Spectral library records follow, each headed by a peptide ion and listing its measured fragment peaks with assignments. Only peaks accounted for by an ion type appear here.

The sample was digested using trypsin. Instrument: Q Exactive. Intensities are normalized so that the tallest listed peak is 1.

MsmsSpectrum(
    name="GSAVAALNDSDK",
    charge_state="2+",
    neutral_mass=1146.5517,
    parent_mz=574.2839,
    data={833.405: (1.00, "y8+"), 198.088: (0.69, "b3-H2O+"), 762.367: (0.53, "y7+"), 216.099: (0.43, "b3+"), 691.330: (0.31, "y6+"), 200.140: (0.31, "int LN-CO"), 287.174: (0.23, "a4+"), 578.245: (0.20, "y5+"), 86.097: (0.20, "Imm-L/I"), 143.119: (0.20, "int AV-CO"), 932.472: (0.17, "y9+"), 129.103: (0.14, "y1-H2O+"), 171.114: (0.14, "int AV"), 315.168: (0.13, "b4+"), 147.114: (0.13, "y1+"), 349.174: (0.12, "y3+"), 228.135: (0.10, "int LN"), 464.201: (0.10, "y4+"), 262.141: (0.08, "y2+"), 145.062: (0.07, "b2+"), 130.087: (0.07, "y1-NH3+"), 84.082: (0.07, "Imm-K-NH3"), 386.207: (0.06, "b5+"), 358.212: (0.05, "a5+"), 242.151: (0.04, "int AVA"), 368.194: (0.04, "b5-H2O+")}
)
Probability: 0.99

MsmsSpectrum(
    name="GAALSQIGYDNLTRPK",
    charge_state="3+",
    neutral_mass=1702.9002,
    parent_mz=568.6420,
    data={200.104: (1.00, "b3+"), 1063.560: (0.92, "y9+"), 696.374: (0.87, "y12++"), 129.067: (0.84, "b2+"), 216.100: (0.79, "int SQ"), 129.103: (0.60, "y1-H2O+"), 136.077: (0.52, "Imm-Y"), 1176.645: (0.49, "y10+"), 588.826: (0.46, "y10++"), 157.134: (0.45, "int AL-CO"), 147.113: (0.28, "y1+"), 501.318: (0.25, "y4+"), 244.167: (0.23, "y2+"), 185.130: (0.22, "int AL"), 788.438: (0.22, "y14++"), 843.476: (0.21, "y7+"), 173.130: (0.20, "int LS-CO"), 130.087: (0.20, "y1-NH3+"), 644.347: (0.12, "y11-NH3++"), 728.446: (0.11, "y6+"), 201.125: (0.11, "int LS"), 1006.537: (0.11, "y8+"), 329.185: (0.11, "int LSQ"), 532.285: (0.11, "y9++"), 752.917: (0.10, "y13++"), 1046.539: (0.08, "y9-NH3+"), 643.847: (0.08, "y11-H2O++"), 285.194: (0.08, "a4+"), 687.859: (0.08, "y12-NH3++"), 580.307: (0.07, "y10-NH3++"), 311.175: (0.07, "int LSQ-H2O"), 313.189: (0.07, "b4+"), 279.097: (0.06, "int YD"), 400.224: (0.06, "b5+")}
)
Probability: 0.99

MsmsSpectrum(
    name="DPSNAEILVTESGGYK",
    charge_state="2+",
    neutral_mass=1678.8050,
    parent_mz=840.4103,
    data={953.496: (1.00, "y9+"), 741.349: (0.77, "y7+"), 1195.623: (0.64, "y11+"), 1066.587: (0.50, "y10+"), 614.242: (0.49, "b6+"), 185.093: (0.49, "a2+"), 1266.667: (0.41, "y12+"), 485.203: (0.39, "b5+"), 511.257: (0.36, "y5+"), 213.088: (0.33, "b2+"), 300.121: (0.26, "b3+"), 597.219: (0.25, "b6-NH3+"), 370.175: (0.13, "int PSNA"), 1380.704: (0.13, "y13+"), 640.302: (0.12, "y6+"), 424.222: (0.11, "y4+"), 499.217: (0.10, "int PSNAE"), 129.102: (0.10, "y1-H2O+"), 396.154: (0.10, "b4-H2O+"), 727.333: (0.10, "b7+"), 710.303: (0.09, "b7-NH3+"), 414.163: (0.09, "b4+"), 147.113: (0.08, "y1+"), 468.178: (0.08, "b5-NH3+"), 202.083: (0.08, "int SN"), 136.076: (0.07, "Imm-Y")}
)
Probability: 0.99

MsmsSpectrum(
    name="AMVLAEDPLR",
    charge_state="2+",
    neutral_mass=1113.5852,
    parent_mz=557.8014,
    data={86.097: (1.00, "Imm-L/I"), 203.086: (0.98, "b2+"), 700.366: (0.78, "y6+"), 385.257: (0.77, "y3+"), 813.449: (0.70, "y7+"), 175.091: (0.57, "a2+"), 175.119: (0.41, "y1+"), 912.521: (0.39, "y8+"), 302.155: (0.36, "b3+"), 629.329: (0.23, "y5+"), 500.286: (0.14, "y4+")}
)
Probability: 0.99

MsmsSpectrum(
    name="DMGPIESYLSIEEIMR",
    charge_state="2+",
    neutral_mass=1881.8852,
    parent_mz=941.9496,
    data={1240.628: (1.00, "y10+"), 1369.672: (0.78, "y11+"), 877.447: (0.74, "y7+"), 990.532: (0.59, "y8+"), 1153.596: (0.49, "y9+"), 183.150: (0.48, "int PI-CO"), 790.412: (0.35, "y6+"), 155.082: (0.26, "int GP"), 677.332: (0.23, "y5+"), 340.188: (0.19, "int PIE"), 211.145: (0.19, "int PI"), 1351.657: (0.15, "y11-H2O+"), 268.166: (0.15, "int GPI"), 175.120: (0.14, "y1+"), 1482.757: (0.14, "y12+"), 219.081: (0.13, "a2+"), 548.288: (0.13, "y4+"), 397.209: (0.12, "int GPIE"), 486.240: (0.11, "a5+"), 306.158: (0.11, "y2+"), 136.076: (0.10, "Imm-Y"), 419.244: (0.10, "y3+"), 514.233: (0.10, "b5+"), 401.147: (0.08, "b4+"), 304.097: (0.08, "b3+"), 1636.833: (0.08, "y14+"), 247.076: (0.08, "b2+"), 1579.805: (0.08, "y13+"), 643.277: (0.07, "b6+"), 427.217: (0.05, "int PIES"), 1222.620: (0.05, "y10-H2O+"), 625.268: (0.04, "b6-H2O+"), 730.314: (0.04, "b7+"), 781.405: (0.03, "y13-H2O++"), 712.302: (0.03, "b7-H2O+"), 703.373: (0.03, "int PIESYL")}
)
Probability: 0.99